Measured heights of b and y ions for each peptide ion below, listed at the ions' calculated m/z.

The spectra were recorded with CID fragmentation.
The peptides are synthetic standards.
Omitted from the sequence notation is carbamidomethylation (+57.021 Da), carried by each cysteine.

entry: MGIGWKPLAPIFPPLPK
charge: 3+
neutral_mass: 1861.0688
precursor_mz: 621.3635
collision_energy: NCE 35
mz_array: [454.3024,954.5229,698.4236,551.3552,780.9687,526.2915,545.2541,908.5604,656.3677,811.5076,490.3024,582.8336,866.0214,659.4183,752.4579,673.3490,809.9625,546.8444,595.3708,837.5107,883.4858,349.7154,753.4205,244.1656,477.7651,302.1533,770.4018,1164.6598,276.1812,359.1747,704.8941,858.4889,227.6548,406.2574,979.5975]
intensity_array: [100,64,53,33,31,18,16,16,15,15,14,12,12,11,11,10,9,8,7,7,7,6,5,4,4,3,3,3,2,2,2,2,1,1,1]
annotation: ["y4","b9","y6","y5","y14++","b10++","b5","y8","b12++","y7","y9++","b11++","y16++","y12++","y13++","b6","b15++","y10++","y11++","y15++","b8","y6++","b14++","y2","b9++","b3","b7","b11","y5++","b4","b13++","b16++","y4++","y7++","y9"]

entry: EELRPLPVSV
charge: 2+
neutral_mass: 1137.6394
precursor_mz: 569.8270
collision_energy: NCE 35
mz_array: [511.2875,401.2395,934.5356,738.4145,205.1183,611.3763,528.2776,467.7715,418.2372,767.4774,880.5615,1021.5677,259.0925,440.7844]
intensity_array: [100,93,77,59,49,22,17,16,5,5,5,4,2,1]
annotation: ["b9++","y4","b8","b6","y2","y6","b4","b8++","b7++","y7","y8","b9","b2","y8++"]

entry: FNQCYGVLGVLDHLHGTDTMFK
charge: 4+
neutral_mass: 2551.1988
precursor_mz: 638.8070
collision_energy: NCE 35
mz_array: [785.8878,561.9556,842.4298,707.8428,764.3698,869.3610,757.3770,770.2927,524.2609,593.7873,651.3008,799.3655,526.2694,594.9784,613.9856,802.3841,668.3400,753.6823,525.2579,585.2875,604.2946,721.6836,676.3195,920.4747,262.1186,505.2538,550.2078,713.2712,742.3440,752.3561,808.8981,982.4451,1039.4666,390.1772,468.7158,472.2310,710.0021,877.4276,891.9640,936.4244,294.1812,434.5363,1002.0064]
intensity_array: [100,37,35,24,23,20,16,13,10,10,9,8,7,7,7,7,6,6,5,5,5,5,4,4,3,3,3,3,3,3,3,3,3,2,2,2,2,2,2,2,1,1,1]
annotation: ["y14++","y15+++","y15++","y12++","y20+++","b7","y13++","b6","y14+++","y10++","y11++","y7","y4","y16+++","y17+++","y21+++","y18+++","b20+++","y9++","b15+++","b16+++","y19+++","b18+++","y17++","b2","y13+++","b4","b5","y6","b13++","b14++","b8","b9","b3","y8++","y12+++","b19+++","b15++","y16++","y8","y2","y11+++","y18++"]

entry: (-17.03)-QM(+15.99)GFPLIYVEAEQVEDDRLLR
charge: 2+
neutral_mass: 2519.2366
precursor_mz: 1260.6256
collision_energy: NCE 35
mz_array: [672.4152,557.3882,673.3014,786.3855,1029.5470,1343.6914,1143.6117,787.4421,924.4785,1131.5919,949.4488,916.4847,463.1646,1103.0812,401.2871,1604.7665,1048.5172,1117.0277,1177.5598,1734.8657,1173.5697,1015.5531,560.2173,736.8706,981.0206,1205.1096,636.8307,867.9365,1060.4857,1472.7340,1248.5969,1505.6981,1571.8024,1847.9498,1272.6543,1377.6395]
intensity_array: [100,51,43,39,33,33,32,29,22,22,19,17,15,15,14,14,13,13,12,11,10,9,7,7,7,6,5,4,4,4,3,3,3,3,2,1]
annotation: ["y5","y4","b6","b7","y17++","y11","y9","y6","y15++","y19++","b8","y7","b4","y18++","y3","b14","b9","b19++","b10","y14","b20++","y8","b5","y12++","y16++","y20++","y10++","y14++","b18++","y12","b11","b13","y13","y15","y10","b12"]

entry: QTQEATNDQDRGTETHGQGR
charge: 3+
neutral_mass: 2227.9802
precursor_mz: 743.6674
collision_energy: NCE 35
mz_array: [836.3751,871.8937,1000.4443,671.3163,549.7736,936.4150,728.8298,785.8513,723.3162,672.7924,417.2205,942.4388,655.3270,558.2518,607.2870,554.2794,1027.9415,644.2816,471.7230,443.2123,487.2147,1050.9681,277.6433,328.1672,659.2995,787.8375,888.3694,1098.5399,1287.5560,358.1721]
intensity_array: [100,71,67,63,52,38,36,35,26,25,19,11,10,9,9,8,8,7,5,4,4,4,3,3,2,2,2,2,2,1]
annotation: ["y15++","y16++","y18++","y12++","y10++","y17++","y13++","y14++","b13++","b12++","y4","y9","y6","b5","y11++","y5","b19++","b11++","y9++","y8++","b4","y19++","y5++","y6++","b6","b14++","b8","y10","b11","b3"]

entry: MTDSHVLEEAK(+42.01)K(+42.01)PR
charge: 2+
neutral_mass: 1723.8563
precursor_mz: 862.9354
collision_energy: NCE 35
mz_array: [1054.5891,671.2817,941.5051,1153.6576,812.4625,1453.6991,683.4199,1283.5936,784.3658,442.2773,612.3828,913.4084,689.3779,1042.4509,572.2133,1113.4882,645.8619,272.1717,746.8914,1290.7164,797.4152,1377.7485,1550.7520]
intensity_array: [100,44,42,34,33,25,23,22,21,19,18,16,14,14,13,12,10,8,6,3,2,1,1]
annotation: ["y8","b6","y7","y9","y6","b12","y5","b11","b7","y3","y4","b8","y11++","b9","b5","b10","y10++","y2","y12++","y10","y13++","y11","b13"]